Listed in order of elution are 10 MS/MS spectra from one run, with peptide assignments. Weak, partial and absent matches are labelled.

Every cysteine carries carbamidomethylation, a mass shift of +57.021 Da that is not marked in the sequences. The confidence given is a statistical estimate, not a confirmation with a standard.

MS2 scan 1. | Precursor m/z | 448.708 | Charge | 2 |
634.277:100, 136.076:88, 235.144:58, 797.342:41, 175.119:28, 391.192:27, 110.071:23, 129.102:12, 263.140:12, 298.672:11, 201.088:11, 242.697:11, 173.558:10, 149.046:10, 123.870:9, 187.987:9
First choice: VYGADTDR (fairly high)
PTMs: none | Cleavages seen: 4 of 7 | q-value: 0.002 | Neutral mass: 895.401 Da
Identified fragments: 175.119 = y1; 634.277 = y6; 797.342 = y7; 263.140 = b2; 391.192 = b4; 235.144 = a2; 136.076 = Imm-Y

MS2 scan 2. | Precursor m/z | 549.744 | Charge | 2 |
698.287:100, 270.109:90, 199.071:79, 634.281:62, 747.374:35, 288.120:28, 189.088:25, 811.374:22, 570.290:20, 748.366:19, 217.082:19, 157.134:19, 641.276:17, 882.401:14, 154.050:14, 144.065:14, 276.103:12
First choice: DTALGAM(ox)M(ox)EK (medium)
Neutral mass: 1097.473 Da
Identified fragments: 698.287 = y6; 811.374 = y7; 882.401 = y8; 217.082 = b2; 288.120 = b3; 747.374 = y7-CH4SO; 199.071 = b2-H2O; 270.109 = b3-H2O; 189.088 = a2; 276.103 = internal-GAM(ox)

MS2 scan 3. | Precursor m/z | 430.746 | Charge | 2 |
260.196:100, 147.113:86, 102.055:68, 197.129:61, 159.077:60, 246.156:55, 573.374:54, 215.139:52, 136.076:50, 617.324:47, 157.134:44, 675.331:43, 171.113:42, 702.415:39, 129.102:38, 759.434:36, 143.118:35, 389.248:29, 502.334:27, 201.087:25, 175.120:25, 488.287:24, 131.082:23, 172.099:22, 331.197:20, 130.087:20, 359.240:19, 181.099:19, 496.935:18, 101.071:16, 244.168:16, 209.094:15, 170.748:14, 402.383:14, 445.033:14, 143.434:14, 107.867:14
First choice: unassigned
Neutral mass: 859.477 Da

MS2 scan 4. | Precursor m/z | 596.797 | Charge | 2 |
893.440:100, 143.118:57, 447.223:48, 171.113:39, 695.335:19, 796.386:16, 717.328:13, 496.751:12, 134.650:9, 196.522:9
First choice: GLEPTVYEER (fairly high)
PTMs: none | Cleavages seen: 4 of 9 | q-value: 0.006 | Neutral mass: 1191.579 Da
Identified fragments: 695.335 = y5; 796.386 = y6; 893.440 = y7; 447.223 = y7²⁺; 171.113 = b2; 143.118 = a2

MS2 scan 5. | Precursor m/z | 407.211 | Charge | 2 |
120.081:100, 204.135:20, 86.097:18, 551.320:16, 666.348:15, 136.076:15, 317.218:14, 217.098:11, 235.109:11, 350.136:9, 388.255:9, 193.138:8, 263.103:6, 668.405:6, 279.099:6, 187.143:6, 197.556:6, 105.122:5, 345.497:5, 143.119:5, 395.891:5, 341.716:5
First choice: FDYALGK (fairly high)
PTMs: none | Cleavages seen: 5 of 6 | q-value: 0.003 | Neutral mass: 812.407 Da
Identified fragments: 204.135 = y2; 317.218 = y3; 388.255 = y4; 551.320 = y5; 666.348 = y6; 263.103 = b2; 235.109 = a2; 279.099 = internal-DY; 350.136 = internal-DYA; 86.097 = Imm-L/I; 120.081 = Imm-F; 136.076 = Imm-Y

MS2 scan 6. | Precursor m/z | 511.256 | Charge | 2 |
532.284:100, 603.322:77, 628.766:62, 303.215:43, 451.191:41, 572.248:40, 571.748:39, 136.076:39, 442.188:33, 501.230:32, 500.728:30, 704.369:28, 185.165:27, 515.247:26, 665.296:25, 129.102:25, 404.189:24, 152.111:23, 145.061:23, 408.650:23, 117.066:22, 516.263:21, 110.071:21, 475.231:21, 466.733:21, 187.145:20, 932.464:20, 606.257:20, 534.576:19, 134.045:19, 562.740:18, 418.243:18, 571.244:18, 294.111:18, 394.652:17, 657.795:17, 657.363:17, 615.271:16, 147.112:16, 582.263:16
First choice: no confident match
Neutral mass: 1020.497 Da

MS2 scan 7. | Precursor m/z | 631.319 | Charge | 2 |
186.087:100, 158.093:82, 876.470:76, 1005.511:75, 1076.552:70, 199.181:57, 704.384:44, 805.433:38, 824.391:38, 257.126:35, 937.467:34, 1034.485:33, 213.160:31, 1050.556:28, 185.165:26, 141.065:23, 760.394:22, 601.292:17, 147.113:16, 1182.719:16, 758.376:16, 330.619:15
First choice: NAAEATLEDVTK (high)
PTMs: none | Cleavages seen: 6 of 11 | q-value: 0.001 | Neutral mass: 1260.623 Da
Identified fragments: 147.113 = y1; 704.384 = y6; 805.433 = y7; 876.470 = y8; 1005.511 = y9; 1076.552 = y10; 186.087 = b2; 257.126 = b3; 158.093 = a2

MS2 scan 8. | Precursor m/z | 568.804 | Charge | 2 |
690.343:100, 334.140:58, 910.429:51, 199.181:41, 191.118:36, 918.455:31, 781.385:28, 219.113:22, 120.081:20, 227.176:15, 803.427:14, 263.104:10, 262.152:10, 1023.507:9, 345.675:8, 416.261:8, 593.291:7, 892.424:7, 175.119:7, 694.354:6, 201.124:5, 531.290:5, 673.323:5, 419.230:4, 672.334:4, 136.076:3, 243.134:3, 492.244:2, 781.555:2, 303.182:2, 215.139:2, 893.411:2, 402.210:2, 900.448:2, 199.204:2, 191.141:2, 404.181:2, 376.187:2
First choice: LLESYDLQR (high)
PTMs: none | Cleavages seen: 8 of 8 | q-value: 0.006 | Neutral mass: 1135.593 Da
Identified fragments: 175.119 = y1; 303.182 = y2; 416.261 = y3; 531.290 = y4; 694.354 = y5; 781.385 = y6; 910.429 = y7; 1023.507 = y8; 227.176 = b2; 892.424 = y7-H2O; 199.181 = a2; 136.076 = Imm-Y
Apparently also in the isolation window: AFDLPTTESR, charge 2, m/z 568.78; its peaks: 219.113 = b2; 262.152 = y2; 334.140 = b3; 492.244 = y4; 593.291 = y5; 690.343 = y6; 803.427 = y7; 918.455 = y8

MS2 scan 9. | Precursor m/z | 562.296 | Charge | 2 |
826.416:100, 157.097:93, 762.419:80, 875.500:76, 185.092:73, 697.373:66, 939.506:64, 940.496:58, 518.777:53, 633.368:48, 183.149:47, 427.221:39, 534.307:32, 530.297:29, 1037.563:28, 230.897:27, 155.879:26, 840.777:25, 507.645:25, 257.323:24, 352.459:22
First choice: SPLEVM(ox)IYR (fairly high)
PTMs: oxidation on M6 | Cleavages seen: 4 of 8 | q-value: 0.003 | Neutral mass: 1122.577 Da
Identified fragments: 697.373 = y5; 826.416 = y6; 939.506 = y7; 518.777 = y8²⁺; 185.092 = b2; 427.221 = b4; 534.307 = y4-CH4SO; 762.419 = y6-CH4SO; 875.500 = y7-CH4SO; 157.097 = a2; 530.297 = parent-CH4SO²⁺

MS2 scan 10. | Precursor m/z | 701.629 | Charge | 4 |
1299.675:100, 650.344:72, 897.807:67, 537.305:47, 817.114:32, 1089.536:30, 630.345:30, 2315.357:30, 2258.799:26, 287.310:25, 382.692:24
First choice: LNQDSSVHGVILQLPLDSKEPIDSAK (low)
Neutral mass: 2802.487 Da
Identified fragments: 630.345 = y6; 1089.536 = y10; 1299.675 = y12; 650.344 = y12²⁺

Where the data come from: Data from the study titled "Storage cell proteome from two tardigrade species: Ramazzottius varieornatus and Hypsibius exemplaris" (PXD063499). Organisms in this study: Ramazzottius varieornatus and Hypsibius exemplaris. The sample: material: storage cells; treatment: starved 48 h. Digestion: trypsin. Which instrument and fragmentation? Orbitrap Exploris 480 and HCD.